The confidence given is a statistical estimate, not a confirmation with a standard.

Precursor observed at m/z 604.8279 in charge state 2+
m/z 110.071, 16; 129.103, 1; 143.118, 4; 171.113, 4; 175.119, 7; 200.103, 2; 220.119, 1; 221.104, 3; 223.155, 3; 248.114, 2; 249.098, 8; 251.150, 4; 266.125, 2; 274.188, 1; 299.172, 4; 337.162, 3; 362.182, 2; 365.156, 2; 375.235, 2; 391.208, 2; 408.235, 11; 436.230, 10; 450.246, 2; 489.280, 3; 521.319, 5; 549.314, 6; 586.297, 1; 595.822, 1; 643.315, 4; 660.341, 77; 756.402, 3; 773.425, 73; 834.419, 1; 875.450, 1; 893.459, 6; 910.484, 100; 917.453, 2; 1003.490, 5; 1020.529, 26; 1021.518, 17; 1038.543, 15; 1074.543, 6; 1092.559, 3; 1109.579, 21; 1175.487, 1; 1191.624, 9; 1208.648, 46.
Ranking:
1. VAQHLGNNTVR (0.99)
Modifications: none | Explained intensity: 92% | Backbone bonds with an ion: 9 of 10 | Neutral mass: 1207.641 Da | Residues the ladder does not order: G6-N7
Fragment annotation: 110.07 imm H; 143.12 a2; 171.11 b2; 175.12 y1; 200.10 int AQ; 223.16 int HL-28; 251.15 int HL; 266.13 int QH; 274.19 y2; 299.17 b3; 337.16 int AQH; 375.24 y3; 408.24 a4; 436.23 b4; 450.25 int AQHL; 489.28 y4; 521.32 a5; 549.31 b5; 586.30 y5-17; 595.82 prec-18^2; 643.32 y6-17; 660.34 y6; 756.40 y7-17; 773.43 y7; 834.42 b8; 893.46 y8-17; 910.48 y8; 917.45 b9-18; 1020.53 y9-18; 1021.52 y9-17; 1038.54 y9; 1092.56 y10-17; 1109.58 y10; 1208.65 prec

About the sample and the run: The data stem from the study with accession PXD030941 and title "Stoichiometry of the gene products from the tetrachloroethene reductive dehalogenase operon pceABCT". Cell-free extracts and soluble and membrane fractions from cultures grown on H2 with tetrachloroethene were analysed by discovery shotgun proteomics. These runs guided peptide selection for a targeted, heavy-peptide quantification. Digested with trypsin. Spectra were acquired on Orbitrap Exploris 480.